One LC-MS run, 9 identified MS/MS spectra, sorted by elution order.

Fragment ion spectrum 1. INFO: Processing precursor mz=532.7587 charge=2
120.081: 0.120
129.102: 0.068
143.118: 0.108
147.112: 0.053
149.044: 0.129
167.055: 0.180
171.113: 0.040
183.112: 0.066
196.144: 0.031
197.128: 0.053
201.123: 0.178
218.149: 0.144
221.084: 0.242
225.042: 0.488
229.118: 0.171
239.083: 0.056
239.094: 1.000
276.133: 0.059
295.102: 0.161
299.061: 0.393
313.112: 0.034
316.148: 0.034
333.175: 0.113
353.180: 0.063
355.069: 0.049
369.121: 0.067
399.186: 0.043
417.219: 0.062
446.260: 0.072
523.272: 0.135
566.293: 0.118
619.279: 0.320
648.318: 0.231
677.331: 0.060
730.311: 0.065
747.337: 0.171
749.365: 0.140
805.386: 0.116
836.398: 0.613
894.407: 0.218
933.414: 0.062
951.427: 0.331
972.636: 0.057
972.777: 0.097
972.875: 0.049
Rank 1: LDSTSDIDAK, 99%
Order taken from the database: S5-D6
Fragment assignments: 836.398 y8, 951.427 y9, 648.318 y6, 201.123 a2, 229.118 b2, 218.149 y2, 749.365 y7, 333.175 y3, 446.260 y4, 129.102 y1-H2O, 933.414 y9-H2O, 147.112 y1, 399.186 b4-H2O, 316.148 b3

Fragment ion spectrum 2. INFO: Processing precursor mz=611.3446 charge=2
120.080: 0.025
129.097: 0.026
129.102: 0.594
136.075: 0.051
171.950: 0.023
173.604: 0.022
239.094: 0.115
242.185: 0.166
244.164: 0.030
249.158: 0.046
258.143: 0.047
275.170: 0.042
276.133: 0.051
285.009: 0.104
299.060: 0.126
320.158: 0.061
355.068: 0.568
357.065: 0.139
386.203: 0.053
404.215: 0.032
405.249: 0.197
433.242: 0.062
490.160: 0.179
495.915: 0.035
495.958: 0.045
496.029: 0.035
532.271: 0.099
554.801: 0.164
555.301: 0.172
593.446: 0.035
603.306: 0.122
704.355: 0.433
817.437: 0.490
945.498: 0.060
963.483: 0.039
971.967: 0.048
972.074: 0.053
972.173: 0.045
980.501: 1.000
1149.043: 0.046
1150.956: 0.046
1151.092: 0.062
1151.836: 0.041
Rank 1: IKYITAQEQK, 99%
Order taken from the database: Q9-K10
Fragment assignments: 980.501 y8, 129.102 y1-H2O, 817.437 y7, 704.355 y6, 405.249 b3, 555.301 y9^2+i, 242.185 b2, 554.801 y9^2, 603.306 y5, 532.271 y4, 386.203 y3-H2O, 136.075 imm Y, 258.143 y2-NH3, 275.170 y2, 963.483 y8-NH3, 404.215 y3

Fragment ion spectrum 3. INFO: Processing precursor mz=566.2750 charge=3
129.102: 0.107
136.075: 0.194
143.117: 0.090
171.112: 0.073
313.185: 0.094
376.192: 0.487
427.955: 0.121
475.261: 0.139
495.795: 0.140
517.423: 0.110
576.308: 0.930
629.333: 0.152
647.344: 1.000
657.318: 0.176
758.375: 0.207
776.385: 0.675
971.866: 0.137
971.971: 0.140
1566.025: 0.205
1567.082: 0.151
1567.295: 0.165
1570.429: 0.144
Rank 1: IAQQTDYTEATVNSR, 99%
Order taken from the database: I1-Q3, Q4-D6, Y7-T8, N13-R15
Fragment assignments: 647.344 y6, 576.308 y5, 776.385 y7, 376.192 y3, 758.375 y7-H2O, 136.075 imm Y, 657.318 b6, 629.333 y6-H2O, 475.261 y4, 313.185 b3

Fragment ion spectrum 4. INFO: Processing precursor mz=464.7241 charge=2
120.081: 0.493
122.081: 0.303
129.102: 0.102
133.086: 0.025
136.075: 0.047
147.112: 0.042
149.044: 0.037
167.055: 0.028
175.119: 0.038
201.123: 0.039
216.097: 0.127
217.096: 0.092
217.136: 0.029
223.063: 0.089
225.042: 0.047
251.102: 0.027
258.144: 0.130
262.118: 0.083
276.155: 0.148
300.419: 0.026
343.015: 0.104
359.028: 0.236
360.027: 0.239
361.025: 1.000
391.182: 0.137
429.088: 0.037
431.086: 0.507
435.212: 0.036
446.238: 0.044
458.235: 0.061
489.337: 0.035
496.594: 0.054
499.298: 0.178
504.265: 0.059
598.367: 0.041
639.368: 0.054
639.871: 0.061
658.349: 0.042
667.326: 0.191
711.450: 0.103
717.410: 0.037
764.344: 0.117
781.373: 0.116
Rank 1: FNYLDEK, 99%
Order taken from the database: none
Fragment assignments: 120.081 imm F, 667.326 y5, 276.155 y2, 391.182 y3, 258.144 y2-H2O, 764.344 y6-NH3, 781.373 y6, 129.102 y1-H2O, 262.118 b2, 504.265 y4, 136.075 imm Y, 147.112 y1

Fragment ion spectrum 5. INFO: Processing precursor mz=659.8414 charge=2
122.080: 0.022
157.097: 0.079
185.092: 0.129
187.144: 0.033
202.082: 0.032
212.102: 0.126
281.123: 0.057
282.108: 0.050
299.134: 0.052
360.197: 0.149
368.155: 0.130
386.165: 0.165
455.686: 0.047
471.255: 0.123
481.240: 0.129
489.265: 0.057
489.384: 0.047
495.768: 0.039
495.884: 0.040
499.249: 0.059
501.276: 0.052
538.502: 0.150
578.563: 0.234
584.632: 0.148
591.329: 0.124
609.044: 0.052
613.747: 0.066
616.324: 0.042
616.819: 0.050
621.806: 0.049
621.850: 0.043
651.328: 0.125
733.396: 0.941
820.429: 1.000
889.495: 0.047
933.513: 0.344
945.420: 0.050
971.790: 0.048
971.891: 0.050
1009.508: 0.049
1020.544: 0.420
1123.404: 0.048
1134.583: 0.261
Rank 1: SPNSLSPYIGQR, 99%
Order taken from the database: P7-I9, G10-R12
Fragment assignments: 820.429 y7, 733.396 y6, 1020.544 y9, 933.513 y8, 1134.583 y10, 386.165 b4, 360.197 y3, 368.155 b4-H2O, 185.092 b2, 481.240 b5-H2O, 212.102 PN internal, 651.328 precursor-NH3^2, 471.255 a5, 157.097 a2, 499.249 b5, 281.123 b3-H2O, 299.134 b3, 282.108 b3-NH3, 616.324 y11^2, 202.082 NS internal

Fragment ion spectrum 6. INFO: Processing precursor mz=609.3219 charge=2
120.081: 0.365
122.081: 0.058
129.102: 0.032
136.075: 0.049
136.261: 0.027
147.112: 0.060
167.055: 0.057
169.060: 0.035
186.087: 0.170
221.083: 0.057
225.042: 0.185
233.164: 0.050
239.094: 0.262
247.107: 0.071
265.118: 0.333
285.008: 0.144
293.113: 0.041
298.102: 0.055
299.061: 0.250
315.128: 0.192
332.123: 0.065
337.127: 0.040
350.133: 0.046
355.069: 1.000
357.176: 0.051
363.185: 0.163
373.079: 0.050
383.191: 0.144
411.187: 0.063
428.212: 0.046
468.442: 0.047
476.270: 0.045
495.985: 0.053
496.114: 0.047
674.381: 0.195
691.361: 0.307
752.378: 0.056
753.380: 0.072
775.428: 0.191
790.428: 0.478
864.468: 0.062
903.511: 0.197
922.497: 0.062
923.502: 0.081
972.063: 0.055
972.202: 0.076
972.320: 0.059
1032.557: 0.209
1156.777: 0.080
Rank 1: ANELVNTLSEK, 99%
Order taken from the database: A1-N2, N6-T7, S9-E10
Fragment assignments: 790.428 y7, 691.361 y6, 1032.557 y9, 903.511 y8, 315.128 b3, 186.087 b2, 363.185 y3, 411.187 b4-NH3, 147.112 y1, 298.102 b3-NH3, 357.176 NEL internal, 428.212 b4, 476.270 y4, 169.060 b2-NH3, 129.102 y1-H2O

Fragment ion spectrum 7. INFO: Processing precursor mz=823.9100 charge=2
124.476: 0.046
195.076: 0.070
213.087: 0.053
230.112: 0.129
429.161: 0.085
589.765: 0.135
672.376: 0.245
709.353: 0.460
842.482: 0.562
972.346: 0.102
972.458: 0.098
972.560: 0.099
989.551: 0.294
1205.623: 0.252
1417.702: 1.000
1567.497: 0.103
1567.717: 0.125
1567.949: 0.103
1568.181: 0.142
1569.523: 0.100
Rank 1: TQPDSEFGIQQQLR, 90%
Order taken from the database: T1-Q2, P3-D4, S5-E6, G8-I9, Q10-R14
Fragment assignments: 1417.702 y12, 842.482 y7, 709.353 y12^2, 989.551 y8, 1205.623 y10, 672.376 y5, 230.112 b2, 429.161 PDSE internal, 213.087 b2-NH3

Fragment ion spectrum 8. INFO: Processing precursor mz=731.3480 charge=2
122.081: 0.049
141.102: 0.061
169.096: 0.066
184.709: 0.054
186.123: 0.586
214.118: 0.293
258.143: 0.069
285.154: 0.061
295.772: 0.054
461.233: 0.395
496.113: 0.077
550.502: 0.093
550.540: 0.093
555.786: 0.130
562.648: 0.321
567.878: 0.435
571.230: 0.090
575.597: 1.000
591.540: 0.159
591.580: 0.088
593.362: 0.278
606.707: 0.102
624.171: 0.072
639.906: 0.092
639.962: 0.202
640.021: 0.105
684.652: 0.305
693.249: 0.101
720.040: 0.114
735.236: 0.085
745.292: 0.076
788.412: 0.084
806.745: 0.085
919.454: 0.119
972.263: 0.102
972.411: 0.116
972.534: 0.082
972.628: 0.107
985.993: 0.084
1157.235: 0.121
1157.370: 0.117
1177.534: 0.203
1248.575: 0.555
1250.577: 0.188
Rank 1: NVAEEMDLVGEQK, 90%
Order taken from the database: N1-V2, D7-V9, G10-K13
Fragment assignments: 186.123 a2, 1248.575 y11, 461.233 y4, 214.118 b2, 1177.534 y10, 919.454 y8, 788.412 y7, 258.143 y2-NH3, 285.154 b3

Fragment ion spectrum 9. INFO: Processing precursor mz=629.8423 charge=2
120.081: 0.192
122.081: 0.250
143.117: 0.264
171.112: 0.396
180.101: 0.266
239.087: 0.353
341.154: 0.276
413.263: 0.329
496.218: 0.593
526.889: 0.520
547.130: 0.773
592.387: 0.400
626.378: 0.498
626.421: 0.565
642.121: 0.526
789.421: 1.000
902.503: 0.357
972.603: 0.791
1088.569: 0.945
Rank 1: AVADISLQQWK, 90%
Order taken from the database: A1-V2, A3-D4, S6-K11
Fragment assignments: 789.421 y6, 1088.569 y9, 171.112 b2, 902.503 y7, 143.117 a2

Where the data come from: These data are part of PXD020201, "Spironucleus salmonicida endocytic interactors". Species sampled: Spironucleus salmonicida. The study looks at the endocytic system of Giardia lamblia and related metamonads, including clathrin heavy chain (CHC) and light chain across lineages. For Spironucleus salmonicida, HA-tagged CHC interactors were identified by native (non-cross-linked) co-immunoprecipitation, with co-IPs from non-transgenic wild-type parasites as controls. Native anti-HA co-immunoprecipitation from wild-type and HA-CHC transgenic S. salmonicida trophozoites without cross-linking; SDS-PAGE, Instant blue staining, in-gel trypsin digestion; label-free LC-MS/MS on Orbitrap Fusion Lumos; Scaffold spectral-count filtering. Protease: trypsin. Note that the instrument was Orbitrap Fusion Lumos.